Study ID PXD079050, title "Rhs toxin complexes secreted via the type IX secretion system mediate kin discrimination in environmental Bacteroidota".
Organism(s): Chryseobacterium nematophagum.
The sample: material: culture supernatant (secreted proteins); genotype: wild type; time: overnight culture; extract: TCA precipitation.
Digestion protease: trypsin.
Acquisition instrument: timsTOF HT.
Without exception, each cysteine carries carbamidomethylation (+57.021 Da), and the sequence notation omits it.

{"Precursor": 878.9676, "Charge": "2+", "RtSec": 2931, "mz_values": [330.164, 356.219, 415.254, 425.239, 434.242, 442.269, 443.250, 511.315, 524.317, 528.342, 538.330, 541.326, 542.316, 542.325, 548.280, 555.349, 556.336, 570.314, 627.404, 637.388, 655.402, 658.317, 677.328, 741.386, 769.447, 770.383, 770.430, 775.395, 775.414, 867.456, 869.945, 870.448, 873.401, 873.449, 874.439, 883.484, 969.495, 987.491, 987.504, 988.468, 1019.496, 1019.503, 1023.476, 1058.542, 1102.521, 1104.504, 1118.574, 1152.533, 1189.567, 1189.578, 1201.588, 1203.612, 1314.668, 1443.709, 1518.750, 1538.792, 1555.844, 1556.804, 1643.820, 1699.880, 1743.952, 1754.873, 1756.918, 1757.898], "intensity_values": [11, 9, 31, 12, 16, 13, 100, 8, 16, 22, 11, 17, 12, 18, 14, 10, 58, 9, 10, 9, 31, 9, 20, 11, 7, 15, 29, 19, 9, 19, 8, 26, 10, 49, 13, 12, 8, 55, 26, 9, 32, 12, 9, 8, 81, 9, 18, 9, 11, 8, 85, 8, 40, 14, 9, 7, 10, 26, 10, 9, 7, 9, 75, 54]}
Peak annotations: y4 (434.242) | y5 +N (548.280) | y6 +Q[Deamidated] (677.328) | y8 +PV (873.449) | y9 +N (987.491) | y10 +D (1102.521) | y11 +V (1201.588) | y12 +I (1314.668) | y13 +Q[Deamidated] (1443.709) | y14 +L (1556.804) | y15 +S (1643.820) | b4 (443.250) | b5 +I (556.336) | b6 +V (655.402) | b7 +D (770.430) | y14-18 (1538.792) | y14-17^2 (770.383) | b4-18 (425.239) | b5-18 (538.330) | b6-18 (637.388) | b8-17 (867.456) | a4 (415.254) | a5 (528.342) | a6 (627.404) | p-18^2 (869.945) | p-17^2 (870.448) | p (1756.918) | int. SLQ[Deamidated] (330.164) | int. LQ[Deamidated]I (356.219)
ID: LSLQ[Deamidated]IVDNPVQ[Deamidated]NGMVK, 75%; alternatively LSLQ[Deamidated]IVDNPVQN[Deamidated]GMVK, 25%
The doubt is over which residue is modified.
Neutral mass: 1755.921 Da